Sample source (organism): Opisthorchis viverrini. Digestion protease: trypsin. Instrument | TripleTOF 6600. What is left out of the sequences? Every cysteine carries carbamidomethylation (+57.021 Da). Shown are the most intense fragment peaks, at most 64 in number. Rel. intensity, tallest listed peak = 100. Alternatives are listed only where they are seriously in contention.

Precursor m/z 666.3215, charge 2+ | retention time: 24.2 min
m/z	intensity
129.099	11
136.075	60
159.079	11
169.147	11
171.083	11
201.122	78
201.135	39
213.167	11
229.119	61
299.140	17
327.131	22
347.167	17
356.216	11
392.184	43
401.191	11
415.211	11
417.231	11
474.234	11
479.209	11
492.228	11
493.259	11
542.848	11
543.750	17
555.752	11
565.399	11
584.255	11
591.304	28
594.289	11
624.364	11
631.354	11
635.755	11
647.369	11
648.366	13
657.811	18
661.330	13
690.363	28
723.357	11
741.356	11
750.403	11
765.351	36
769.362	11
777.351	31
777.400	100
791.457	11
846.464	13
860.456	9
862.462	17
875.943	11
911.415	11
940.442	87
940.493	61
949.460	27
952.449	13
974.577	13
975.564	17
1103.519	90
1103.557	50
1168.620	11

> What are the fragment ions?
777.400 = y7+, 1103.519 = y9+, 201.122 = a2+, 229.119 = b2+, 136.075 = imm(Y), 392.184 = b3+, 690.363 = y6+, 591.304 = y5+, 657.811 = prec-NH3++, 543.750 = y9-NH3++, 492.228 = y4+, 741.356 = b6+

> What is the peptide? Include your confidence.
DIYYSVVESEK 0.99

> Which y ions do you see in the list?
y4, y5, y6, y7 and y9.